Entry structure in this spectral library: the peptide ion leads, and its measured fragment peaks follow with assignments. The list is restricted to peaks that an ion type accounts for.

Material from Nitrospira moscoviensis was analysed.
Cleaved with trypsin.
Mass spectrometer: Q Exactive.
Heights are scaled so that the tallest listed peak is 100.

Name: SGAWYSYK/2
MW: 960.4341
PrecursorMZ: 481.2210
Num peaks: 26
84.0809 29 K-NH3 immonium
101.0709 18 int. GA-CO
117.0655 37 a2
129.0656 5 int. GA
129.1017 52 y1-H2O
130.0856 20 y1-NH3
136.0751 79 Y immonium
145.0601 100 b2
147.1120 49 y1
159.0909 75 W immonium
198.0870 5 b3-H2O
216.0965 15 b3
223.1061 9 int. YS-CO
230.1276 9 int. AW-CO
251.1008 10 int. YS
258.1222 16 int. AW
310.1747 26 y2
322.1520 9 int. WY-CO
350.1474 6 int. WY
365.1622 8 y5-NH3++
397.2062 39 y3
437.1806 5 int. WYS
542.2559 6 y4-H2O
560.2692 36 y4
746.3471 17 y5
817.3836 6 y6
Probability correct: 99%